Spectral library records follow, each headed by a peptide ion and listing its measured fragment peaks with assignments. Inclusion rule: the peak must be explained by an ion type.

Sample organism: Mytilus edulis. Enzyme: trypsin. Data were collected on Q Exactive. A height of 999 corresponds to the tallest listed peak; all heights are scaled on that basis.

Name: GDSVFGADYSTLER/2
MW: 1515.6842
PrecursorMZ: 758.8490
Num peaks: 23
120.080 385 immonium F
129.065 151 GA internal
136.075 130 immonium Y
173.054 81 b(2)
175.118 185 y(1)
197.128 152 TL-H2O internal
205.096 105 FG internal
215.138 89 TL internal
242.076 247 b(3)-H2O
243.132 169 LE internal
244.092 67 GAD internal
260.087 291 b(3)
331.160 75 a(4)
341.144 162 b(4)-H2O
359.155 62 b(4)
518.291 51 y(4)
605.319 122 y(5)
768.386 476 y(6)
883.411 285 y(7)
954.448 208 y(8)
1011.471 999 y(9)
1140.524 49 y(10)-H2O
1158.538 985 y(10)
Posterior probability: 0.99